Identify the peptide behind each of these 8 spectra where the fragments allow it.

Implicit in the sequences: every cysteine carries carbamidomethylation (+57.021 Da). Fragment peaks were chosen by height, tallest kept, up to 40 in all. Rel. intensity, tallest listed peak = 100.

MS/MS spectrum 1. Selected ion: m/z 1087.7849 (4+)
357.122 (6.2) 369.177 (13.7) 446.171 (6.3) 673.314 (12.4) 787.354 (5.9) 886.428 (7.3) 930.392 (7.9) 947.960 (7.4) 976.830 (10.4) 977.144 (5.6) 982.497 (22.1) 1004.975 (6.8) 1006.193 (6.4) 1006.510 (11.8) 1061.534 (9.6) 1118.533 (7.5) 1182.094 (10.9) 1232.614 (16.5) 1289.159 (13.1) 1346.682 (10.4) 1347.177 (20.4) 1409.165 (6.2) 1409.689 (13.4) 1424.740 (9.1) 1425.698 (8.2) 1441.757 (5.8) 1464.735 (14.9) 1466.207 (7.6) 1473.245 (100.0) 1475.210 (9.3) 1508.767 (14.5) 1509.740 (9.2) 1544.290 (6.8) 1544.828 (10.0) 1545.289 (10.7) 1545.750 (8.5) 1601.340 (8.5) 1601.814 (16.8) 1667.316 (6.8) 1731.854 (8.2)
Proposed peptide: NVSTGDVNVEMN[Deamidated]AAPGVDLTQLLNNMRSQYEQLAEQNRK
Est. probability: 60%
Close rivals: NVSTGDVNVEMNAAPGVDLTQLLNNMRSQYEQLAEQNRK with an M+1 precursor (prob. 30%)
A deamidated peptide is hard to tell from a heavier isotope of the unmodified one.
Measured neutral mass: 4347.110 Da
What each peak is for the first candidate:
- y15(2+), 947.960
- y16(2+), 1004.975
- y17(2+), 1061.534
- y19(2+), 1182.094
- y20(2+), 1232.614
- y21(2+), 1289.159
- y22(2+), 1346.682
- y24(2+), 1424.740
- y25(2+), 1473.245
- y25(3+), 982.497
- y26(2+), 1508.767
- y26(3+), 1006.193
- y27(2+), 1544.290
- y28(2+), 1601.814
- y29(2+), 1667.316
- y30(2+), 1731.854
- b7, 673.314
- b8, 787.354
- b9, 886.428
- y25-NH3(2+), 1464.735
- internal PGVD, 369.177
- y22(2+)+i, 1347.177

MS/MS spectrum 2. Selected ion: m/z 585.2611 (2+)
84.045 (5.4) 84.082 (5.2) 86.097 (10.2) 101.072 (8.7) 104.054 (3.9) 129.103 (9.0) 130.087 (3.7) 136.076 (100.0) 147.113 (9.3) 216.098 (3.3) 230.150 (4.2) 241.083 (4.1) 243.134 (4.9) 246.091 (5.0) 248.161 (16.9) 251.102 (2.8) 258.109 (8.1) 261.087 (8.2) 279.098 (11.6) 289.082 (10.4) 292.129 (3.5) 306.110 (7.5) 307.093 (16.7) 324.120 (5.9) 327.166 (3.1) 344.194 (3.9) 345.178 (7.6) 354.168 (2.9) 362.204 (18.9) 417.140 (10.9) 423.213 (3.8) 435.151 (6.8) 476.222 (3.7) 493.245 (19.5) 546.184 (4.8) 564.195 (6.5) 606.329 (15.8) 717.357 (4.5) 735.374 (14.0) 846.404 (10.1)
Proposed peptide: [Formyl]-DYQELMNTK
Est. probability: 85%
Precursor mass error: +0.5 ppm
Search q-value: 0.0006
Measured neutral mass: 1168.508 Da
Residues the ladder does not order: D1-Y2
What each peak is:
- y1, 147.113
- y2, 248.161
- y3, 362.204
- y4, 493.245
- y5, 606.329
- y6, 735.374
- b2, 307.093
- b3, 435.151
- b4, 564.195
- y1-H2O, 129.103
- y1-NH3, 130.087
- y2-H2O, 230.150
- y3-H2O, 344.194
- y3-NH3, 345.178
- y4-NH3, 476.222
- y6-H2O, 717.357
- y7-NH3, 846.404
- y7-H2O(2+), 423.213
- b2-H2O, 289.082
- b3-H2O, 417.140
- b4-H2O, 546.184
- a2, 279.098
- internal NT, 216.098
- internal EL, 243.134
- internal MN, 246.091
- internal QE, 258.109
- internal YQ, 292.129
- immonium E-H2O, 84.045
- immonium K-NH3, 84.082
- immonium L/I, 86.097
- immonium Q, 101.072
- immonium M, 104.054
- immonium Y, 136.076

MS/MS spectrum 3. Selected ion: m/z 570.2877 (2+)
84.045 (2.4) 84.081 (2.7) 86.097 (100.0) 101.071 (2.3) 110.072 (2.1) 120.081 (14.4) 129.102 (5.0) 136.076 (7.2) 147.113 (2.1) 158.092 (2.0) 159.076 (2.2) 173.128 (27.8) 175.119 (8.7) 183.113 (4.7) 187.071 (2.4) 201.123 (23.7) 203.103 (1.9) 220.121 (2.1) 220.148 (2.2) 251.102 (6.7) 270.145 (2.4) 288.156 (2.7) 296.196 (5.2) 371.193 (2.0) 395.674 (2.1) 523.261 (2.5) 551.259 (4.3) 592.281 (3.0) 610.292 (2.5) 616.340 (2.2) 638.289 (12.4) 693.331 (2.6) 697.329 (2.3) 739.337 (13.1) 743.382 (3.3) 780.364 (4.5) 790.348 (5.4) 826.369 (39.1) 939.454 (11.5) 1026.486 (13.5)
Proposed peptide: ISISTSGGS[Formyl]FR
Est. probability: 50%
Close rivals: ISISTS[Formyl]GGSFR (prob. 25%); ISIST[Formyl]SGGSFR (prob. 10%)
Too few site-determining ions to place the modification firmly.
Measured neutral mass: 1138.561 Da
What each peak is for the first candidate:
- y1, 175.119
- y5, 551.259
- y6, 638.289
- y7, 739.337
- y8, 826.369
- y9, 939.454
- y10, 1026.486
- b2, 201.123
- y1-NH3, 158.092
- b2-H2O, 183.113
- b3-H2O, 296.196
- a2, 173.128
- internal SIS-H2O, 270.145
- internal SIS, 288.156
- immonium L/I, 86.097
- immonium F, 120.081

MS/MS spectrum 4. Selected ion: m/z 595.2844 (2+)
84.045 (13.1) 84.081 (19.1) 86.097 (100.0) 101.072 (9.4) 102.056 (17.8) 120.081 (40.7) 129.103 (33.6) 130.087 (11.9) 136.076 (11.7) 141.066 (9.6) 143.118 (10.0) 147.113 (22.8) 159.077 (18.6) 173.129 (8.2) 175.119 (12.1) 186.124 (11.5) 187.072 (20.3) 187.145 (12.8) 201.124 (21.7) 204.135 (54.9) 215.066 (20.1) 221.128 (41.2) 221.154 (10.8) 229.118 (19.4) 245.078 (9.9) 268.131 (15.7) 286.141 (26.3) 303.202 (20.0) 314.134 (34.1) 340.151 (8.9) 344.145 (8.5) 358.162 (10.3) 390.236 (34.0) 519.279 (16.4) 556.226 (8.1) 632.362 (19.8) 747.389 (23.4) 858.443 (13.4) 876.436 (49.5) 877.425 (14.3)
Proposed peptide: [Formyl]-DAVEDLESVGK
Est. probability: 80%
Measured neutral mass: 1188.554 Da
What each peak is:
- y1, 147.113
- y2, 204.135
- y3, 303.202
- y4, 390.236
- y5, 519.279
- y6, 632.362
- y7, 747.389
- y8, 876.436
- b2, 215.066
- b3, 314.134
- y1-H2O, 129.103
- y1-NH3, 130.087
- y2-H2O, 186.124
- a2, 187.072
- a3, 286.141
- internal VE-CO, 201.124
- internal VE, 229.118
- internal ED, 245.078
- internal EDL-H2O, 340.151
- internal VED, 344.145
- internal EDL, 358.162
- immonium E-H2O, 84.045
- immonium K-NH3, 84.081
- immonium L/I, 86.097
- immonium E, 102.056

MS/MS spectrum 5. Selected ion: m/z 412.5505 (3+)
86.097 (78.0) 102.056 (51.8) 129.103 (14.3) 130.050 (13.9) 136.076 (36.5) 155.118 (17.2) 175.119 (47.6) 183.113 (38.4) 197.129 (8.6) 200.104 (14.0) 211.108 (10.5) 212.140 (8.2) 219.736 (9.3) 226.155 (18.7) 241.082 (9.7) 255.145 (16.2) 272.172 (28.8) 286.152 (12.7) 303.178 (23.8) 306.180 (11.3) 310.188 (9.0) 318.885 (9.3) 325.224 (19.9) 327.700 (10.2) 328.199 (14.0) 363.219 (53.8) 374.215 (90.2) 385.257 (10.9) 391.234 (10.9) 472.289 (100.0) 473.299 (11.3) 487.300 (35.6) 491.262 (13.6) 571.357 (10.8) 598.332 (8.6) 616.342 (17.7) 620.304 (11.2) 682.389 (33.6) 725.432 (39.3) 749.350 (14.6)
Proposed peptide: KAQYEEIAQR
Est. probability: 99%
Precursor mass error: -0.8 ppm
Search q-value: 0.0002
Measured neutral mass: 1234.630 Da
Residues the ladder does not order: K1-Q3
What each peak is:
- y1, 175.119
- y2, 303.178
- y3, 374.215
- y4, 487.300
- y5, 616.342
- b3, 328.199
- b4, 491.262
- b5, 620.304
- b6, 749.350
- y2-NH3, 286.152
- y5-H2O, 598.332
- b2-NH3, 183.113
- b3-H2O, 310.188
- internal AQ, 200.104
- immonium L/I, 86.097
- immonium E, 102.056
- immonium Y, 136.076

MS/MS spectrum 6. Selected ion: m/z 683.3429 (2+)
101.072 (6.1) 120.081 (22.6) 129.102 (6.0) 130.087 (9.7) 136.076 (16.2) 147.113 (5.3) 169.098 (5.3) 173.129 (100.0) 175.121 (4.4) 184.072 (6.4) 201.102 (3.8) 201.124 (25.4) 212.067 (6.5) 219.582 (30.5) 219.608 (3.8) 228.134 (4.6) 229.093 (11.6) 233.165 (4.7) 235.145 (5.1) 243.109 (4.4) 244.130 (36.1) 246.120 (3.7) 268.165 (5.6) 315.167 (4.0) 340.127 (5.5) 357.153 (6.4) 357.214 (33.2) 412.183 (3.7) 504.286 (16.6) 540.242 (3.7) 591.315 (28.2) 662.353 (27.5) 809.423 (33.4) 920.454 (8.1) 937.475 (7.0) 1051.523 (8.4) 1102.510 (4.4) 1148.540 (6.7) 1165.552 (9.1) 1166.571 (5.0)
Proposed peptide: SLNNQFASFID[Dehydrated]K
Est. probability: 90%
Precursor mass error: -0.9 ppm
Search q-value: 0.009
Measured neutral mass: 1364.671 Da
Residues the ladder does not order: S1-L2
What each peak is:
- y1, 147.113
- y2, 244.130
- y3, 357.214
- y4, 504.286
- y5, 591.315
- y6, 662.353
- y7, 809.423
- y8, 937.475
- y9, 1051.523
- b2, 201.124
- b3, 315.167
- y1-H2O, 129.102
- y1-NH3, 130.087
- y8-NH3, 920.454
- y10-NH3, 1148.540
- b4-NH3, 412.183
- b5-NH3, 540.242
- a2, 173.129
- internal LN, 228.134
- internal NN, 229.093
- internal NQ, 243.109
- internal NNQ, 357.153
- immonium Q, 101.072
- immonium F, 120.081

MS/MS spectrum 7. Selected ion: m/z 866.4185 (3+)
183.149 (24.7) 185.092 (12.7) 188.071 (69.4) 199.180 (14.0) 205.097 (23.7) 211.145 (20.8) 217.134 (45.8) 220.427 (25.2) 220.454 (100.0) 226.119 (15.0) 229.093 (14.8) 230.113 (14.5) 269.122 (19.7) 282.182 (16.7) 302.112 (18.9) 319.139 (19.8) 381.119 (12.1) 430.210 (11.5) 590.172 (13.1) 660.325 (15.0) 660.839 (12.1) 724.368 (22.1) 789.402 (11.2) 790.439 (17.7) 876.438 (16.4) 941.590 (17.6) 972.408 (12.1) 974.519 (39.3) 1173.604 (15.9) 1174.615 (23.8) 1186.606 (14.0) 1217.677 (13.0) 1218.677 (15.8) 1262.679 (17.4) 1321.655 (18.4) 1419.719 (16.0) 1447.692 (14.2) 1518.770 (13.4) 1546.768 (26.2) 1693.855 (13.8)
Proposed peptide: AGPFGQLFRPDNFVFGQTGAGNNW
Est. probability: 90%
Precursor mass error: +3.4 ppm
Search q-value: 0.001
Measured neutral mass: 2596.234 Da
Residues the ladder does not order: A1-P3, F4-G5, Q6-R9, P10-D11, N12-F13, G16-N22
What each peak is:
- y1, 205.097
- y2, 319.139
- b3, 226.119
- b5, 430.210
- b9, 974.519
- b11, 1186.606
- b13, 1447.692
- b13(2+), 724.368
- b14, 1546.768
- b15, 1693.855
- y2-NH3, 302.112
- a13, 1419.719
- internal TGA, 230.113

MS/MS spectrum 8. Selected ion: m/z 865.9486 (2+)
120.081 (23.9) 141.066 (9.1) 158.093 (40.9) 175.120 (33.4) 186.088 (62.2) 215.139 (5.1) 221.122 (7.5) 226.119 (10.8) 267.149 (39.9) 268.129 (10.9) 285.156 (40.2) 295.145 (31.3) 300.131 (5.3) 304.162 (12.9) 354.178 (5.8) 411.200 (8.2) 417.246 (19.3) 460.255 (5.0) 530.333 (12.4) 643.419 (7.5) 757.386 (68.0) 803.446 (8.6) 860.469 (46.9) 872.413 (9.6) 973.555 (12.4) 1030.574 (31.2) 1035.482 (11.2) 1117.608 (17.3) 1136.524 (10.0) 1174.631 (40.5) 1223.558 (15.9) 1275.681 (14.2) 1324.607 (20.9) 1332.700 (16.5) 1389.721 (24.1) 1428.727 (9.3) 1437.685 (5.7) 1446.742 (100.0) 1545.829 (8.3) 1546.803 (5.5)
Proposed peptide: NAVGGGTGSGLGCLLLER
Est. probability: 99%
Precursor mass error: +2.6 ppm
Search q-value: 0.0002
Measured neutral mass: 1729.883 Da
Residues the ladder does not order: N1-A2
What each peak is:
- y1, 175.120
- y2, 304.162
- y3, 417.246
- y4, 530.333
- y5, 643.419
- y6, 803.446
- y7, 860.469
- y8, 973.555
- y9, 1030.574
- y10, 1117.608
- y11, 1174.631
- y12, 1275.681
- y13, 1332.700
- y14, 1389.721
- y15, 1446.742
- b2, 186.088
- b3, 285.156
- y15-H2O, 1428.727
- b3-H2O, 267.149
- b3-NH3, 268.129
- a2, 158.093

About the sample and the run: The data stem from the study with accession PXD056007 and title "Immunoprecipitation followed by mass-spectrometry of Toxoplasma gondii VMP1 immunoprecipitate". The specimen is from Toxoplasma gondii RH. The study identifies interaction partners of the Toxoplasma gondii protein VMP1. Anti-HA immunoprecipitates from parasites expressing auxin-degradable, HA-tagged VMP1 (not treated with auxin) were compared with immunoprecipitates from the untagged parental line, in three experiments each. Proteins were subjected to digestion with trypsin. The mass spectrometer used was Q Exactive HF, with HCD as the fragmentation method.